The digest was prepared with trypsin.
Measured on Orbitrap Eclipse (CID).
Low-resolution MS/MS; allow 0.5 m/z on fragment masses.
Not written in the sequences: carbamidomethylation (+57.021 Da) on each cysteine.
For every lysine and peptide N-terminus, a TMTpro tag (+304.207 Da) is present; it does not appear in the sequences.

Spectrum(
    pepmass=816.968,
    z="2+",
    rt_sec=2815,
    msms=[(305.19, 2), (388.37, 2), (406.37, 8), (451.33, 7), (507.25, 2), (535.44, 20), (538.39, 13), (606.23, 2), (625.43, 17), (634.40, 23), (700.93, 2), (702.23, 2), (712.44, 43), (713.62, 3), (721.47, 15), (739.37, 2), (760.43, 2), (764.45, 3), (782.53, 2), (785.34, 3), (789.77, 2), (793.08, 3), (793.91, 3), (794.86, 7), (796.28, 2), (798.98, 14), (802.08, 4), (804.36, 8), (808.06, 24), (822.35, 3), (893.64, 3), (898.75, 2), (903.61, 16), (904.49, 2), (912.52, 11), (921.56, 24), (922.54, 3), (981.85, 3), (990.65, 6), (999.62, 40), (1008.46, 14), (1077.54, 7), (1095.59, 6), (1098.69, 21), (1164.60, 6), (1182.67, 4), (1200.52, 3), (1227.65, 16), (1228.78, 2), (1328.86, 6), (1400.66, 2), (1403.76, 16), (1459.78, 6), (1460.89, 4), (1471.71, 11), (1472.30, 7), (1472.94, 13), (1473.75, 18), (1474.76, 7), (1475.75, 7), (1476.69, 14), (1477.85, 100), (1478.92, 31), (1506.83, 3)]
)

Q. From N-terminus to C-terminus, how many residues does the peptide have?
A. It has 10 residues.

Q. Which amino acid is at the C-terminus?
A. Residue: lysine (K).

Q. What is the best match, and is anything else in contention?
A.
  TEVSTVSSSK | confident

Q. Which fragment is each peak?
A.
  712.44 y4
  999.62 y7
  921.56 b6
  808.06 parent-18(2+)
  634.40 b3
  1098.69 y8
  535.44 b2
  625.43 y3
  903.61 b6-18
  1227.65 y9
  721.47 b4
  1008.46 b7
  538.39 y2
  912.52 y6
  1077.54 b8-18
  451.33 y1
  990.65 b7-18
  1164.60 b9-18
  1095.59 b8
  1182.67 b9
  713.62 y4 isotope
  893.64 a6
  822.35 b5
  922.54 b6 isotope
  904.49 b6-18 isotope
  1228.78 y9 isotope

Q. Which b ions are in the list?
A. b2, b3, b4, b5, b6, b7, b8 and b9.

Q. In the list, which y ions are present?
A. y1, y2, y3, y4, y6, y7, y8 and y9.

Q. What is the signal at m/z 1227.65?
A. The identity of the m/z 1227.65 peak is y9: the last 9 residues (EVSTVSSSK), charge 1+.

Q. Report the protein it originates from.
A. Short-wave-sensitive opsin 1 (Opn1sw, P51491), residues 333 to 342.